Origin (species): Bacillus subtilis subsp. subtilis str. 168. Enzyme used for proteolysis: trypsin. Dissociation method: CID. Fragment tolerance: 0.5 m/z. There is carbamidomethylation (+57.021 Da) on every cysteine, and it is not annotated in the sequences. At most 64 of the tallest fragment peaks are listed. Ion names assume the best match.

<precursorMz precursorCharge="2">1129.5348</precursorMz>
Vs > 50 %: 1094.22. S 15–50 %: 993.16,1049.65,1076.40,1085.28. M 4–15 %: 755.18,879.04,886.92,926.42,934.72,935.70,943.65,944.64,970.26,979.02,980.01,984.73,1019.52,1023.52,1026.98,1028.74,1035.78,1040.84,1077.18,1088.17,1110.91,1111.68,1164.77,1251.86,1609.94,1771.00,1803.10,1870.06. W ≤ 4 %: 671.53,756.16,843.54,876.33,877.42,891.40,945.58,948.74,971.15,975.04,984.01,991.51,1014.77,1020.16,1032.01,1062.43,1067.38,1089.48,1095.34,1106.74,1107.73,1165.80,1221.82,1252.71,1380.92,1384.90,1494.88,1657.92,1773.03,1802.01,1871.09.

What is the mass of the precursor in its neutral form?
In daltons, 2257.055, from (m/z − 1.00728) × 2.

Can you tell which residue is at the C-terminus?
A, alanine.

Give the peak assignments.
944.64 y_9, 945.58 y_9 isotope, 993.16 b_17++, 1040.84 b_18-H2O++, 1049.65 b_18++, 1076.40 b_19-H2O++, 1085.28 b_19++, 1107.73 y_10, 1164.77 y_11, 1165.80 y_11 isotope, 1251.86 y_12, 1252.71 y_12 isotope, 1380.92 y_13, 1494.88 y_14, 1609.94 y_15, 1771.00 b_15, 1773.03 y_16, 1870.06 b_16, 1871.09 b_16 isotope

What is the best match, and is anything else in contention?
VISWYDNESGYSNRVVDLAA, 0.99

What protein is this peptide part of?
Glyceraldehyde-3-phosphate dehydrogenase 1 (gapA, P09124), residues 309 to 328.